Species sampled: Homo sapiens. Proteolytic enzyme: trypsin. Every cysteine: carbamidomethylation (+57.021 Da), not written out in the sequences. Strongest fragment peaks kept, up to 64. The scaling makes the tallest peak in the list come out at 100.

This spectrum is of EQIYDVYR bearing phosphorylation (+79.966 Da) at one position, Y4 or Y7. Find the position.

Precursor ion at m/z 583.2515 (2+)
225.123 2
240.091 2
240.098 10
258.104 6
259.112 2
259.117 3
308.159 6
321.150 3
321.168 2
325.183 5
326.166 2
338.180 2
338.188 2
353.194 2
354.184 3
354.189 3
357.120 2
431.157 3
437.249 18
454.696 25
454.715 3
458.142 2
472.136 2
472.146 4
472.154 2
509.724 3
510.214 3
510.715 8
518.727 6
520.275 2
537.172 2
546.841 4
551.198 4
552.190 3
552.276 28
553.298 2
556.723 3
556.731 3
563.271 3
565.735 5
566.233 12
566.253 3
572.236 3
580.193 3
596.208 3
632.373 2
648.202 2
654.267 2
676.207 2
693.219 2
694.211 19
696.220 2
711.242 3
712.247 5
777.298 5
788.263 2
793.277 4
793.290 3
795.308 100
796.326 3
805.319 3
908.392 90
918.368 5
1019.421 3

It sits on Y4: EQIY[Phospho]DVYR. Evidence: y2 at 338.180, y3 at 437.249 and y4 at 552.276. Fits Y4. Does not fit Y7.

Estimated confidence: 99%
Matched peaks:
y2: 338.180
y3: 437.249
y4: 552.276
y5: 795.308
y6: 908.392
y6^2: 454.696
y7^2: 518.727
b2: 258.104
y2-17: 321.150
y5-18: 777.298
y7-17: 1019.421
y7-18^2: 509.724
y7-17^2: 510.214
b2-18: 240.098
b4-18: 596.208
b5-18: 711.242
IY[Phospho] internal: 357.120
IY[Phospho]D internal: 472.146